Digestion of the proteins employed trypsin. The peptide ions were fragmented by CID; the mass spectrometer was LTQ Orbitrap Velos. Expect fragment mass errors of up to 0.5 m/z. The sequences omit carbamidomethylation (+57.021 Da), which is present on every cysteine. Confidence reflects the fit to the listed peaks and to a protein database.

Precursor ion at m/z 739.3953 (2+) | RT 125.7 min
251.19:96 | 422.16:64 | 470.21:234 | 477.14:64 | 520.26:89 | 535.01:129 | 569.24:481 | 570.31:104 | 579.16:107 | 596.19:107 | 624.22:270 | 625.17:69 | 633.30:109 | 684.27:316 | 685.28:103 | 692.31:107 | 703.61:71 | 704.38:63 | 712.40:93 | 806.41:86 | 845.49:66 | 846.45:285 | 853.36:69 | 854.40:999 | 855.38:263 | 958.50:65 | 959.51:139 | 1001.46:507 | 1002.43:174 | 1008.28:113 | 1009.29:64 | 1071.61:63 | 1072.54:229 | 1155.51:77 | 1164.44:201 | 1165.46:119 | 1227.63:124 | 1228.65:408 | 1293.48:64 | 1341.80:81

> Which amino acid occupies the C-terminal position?
Arginine (R)

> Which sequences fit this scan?
LAEYFIGDVFAAR(+6) (0.99)

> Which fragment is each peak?
- y4+, 470.21
- b4+, 477.14
- y5+, 569.24
- y5+ 13C, 570.31
- a5+, 596.19
- b5+, 624.22
- b5+ 13C, 625.17
- y6+, 684.27
- y6+ 13C, 685.28
- y8+, 854.40
- y8+ 13C, 855.38
- y9+, 1001.46
- y9+ 13C, 1002.43
- b9+, 1008.28
- b9+ 13C, 1009.29
- b10+, 1155.51
- y10+, 1164.44
- y10+ 13C, 1165.46
- y11+, 1293.48

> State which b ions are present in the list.
b4, b5, b9 and b10.

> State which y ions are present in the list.
y4, y5, y6, y8, y9, y10 and y11.

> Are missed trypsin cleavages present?
No site was missed.

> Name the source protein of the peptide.
Exportin-6 (XPO6, Q96QU8), residues 567 to 579.